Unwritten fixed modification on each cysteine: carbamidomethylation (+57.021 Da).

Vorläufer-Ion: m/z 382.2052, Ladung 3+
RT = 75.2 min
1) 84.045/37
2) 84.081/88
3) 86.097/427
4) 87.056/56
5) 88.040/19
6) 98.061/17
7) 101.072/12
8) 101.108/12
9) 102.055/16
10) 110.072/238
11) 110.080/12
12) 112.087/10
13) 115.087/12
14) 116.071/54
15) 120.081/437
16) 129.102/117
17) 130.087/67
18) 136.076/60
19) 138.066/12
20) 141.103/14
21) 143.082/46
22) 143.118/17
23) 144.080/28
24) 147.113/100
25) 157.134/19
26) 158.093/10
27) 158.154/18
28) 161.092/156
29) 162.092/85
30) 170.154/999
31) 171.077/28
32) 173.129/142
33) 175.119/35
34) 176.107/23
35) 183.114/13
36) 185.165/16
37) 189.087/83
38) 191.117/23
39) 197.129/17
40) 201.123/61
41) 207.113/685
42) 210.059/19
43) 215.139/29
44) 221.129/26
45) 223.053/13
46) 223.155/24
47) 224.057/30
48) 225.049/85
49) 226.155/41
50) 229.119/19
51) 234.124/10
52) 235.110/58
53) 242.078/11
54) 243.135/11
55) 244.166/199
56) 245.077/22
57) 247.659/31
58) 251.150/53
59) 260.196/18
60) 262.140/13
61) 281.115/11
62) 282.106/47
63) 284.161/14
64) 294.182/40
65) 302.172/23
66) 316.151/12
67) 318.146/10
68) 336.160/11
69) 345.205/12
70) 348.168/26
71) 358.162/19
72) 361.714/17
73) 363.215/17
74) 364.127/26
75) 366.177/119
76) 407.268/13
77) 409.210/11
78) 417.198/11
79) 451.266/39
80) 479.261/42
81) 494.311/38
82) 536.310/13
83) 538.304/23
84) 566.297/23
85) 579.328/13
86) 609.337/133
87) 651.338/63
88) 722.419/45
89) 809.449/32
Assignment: SFTSIDLHPK (prob. 0.99)
Intensity explained: 61%
Bonds covered: 8 of 9
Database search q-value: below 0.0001
From protein: Ribosome biogenesis protein WDR12 homolog (wdr-12, P91343)
Organism: Caenorhabditis elegans
Measured neutral mass: 1143.594 Da
Peaks accounted for: 84.081: Imm-K-NH3; 86.097: Imm-L/I; 88.040: Imm-D; 101.108: Imm-K; 110.072: Imm-H; 120.081: Imm-F; 129.102: y1-H2O; 130.087: y1-NH3; 147.113: y1; 161.092: internal TS-CO; 171.077: internal TS-H2O; 173.129: internal SI-CO; 183.114: internal SI-H2O; 189.087: internal TS; 191.117: y3(2+); 201.123: internal SI; 207.113: a2; 223.155: internal LH-CO; 226.155: y2-H2O; 229.119: internal ID; 235.110: b2; 244.166: y2; 247.659: y4(2+); 251.150: internal LH; 284.161: internal TSI-H2O; 302.172: internal TSI; 316.151: internal SID; 318.146: b3-H2O; 336.160: b3; 361.714: y6(2+); 363.215: y3-H2O; 366.177: internal DLH; 417.198: internal TSID; 479.261: internal IDLH; 494.311: y4; 609.337: y5; 722.419: y6; 809.449: y7

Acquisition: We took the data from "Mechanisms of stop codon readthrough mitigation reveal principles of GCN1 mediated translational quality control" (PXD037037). Species in the dataset: Caenorhabditis elegans and Homo sapiens. Enzyme: trypsin. Spectra were recorded on Q Exactive HF using HCD fragmentation.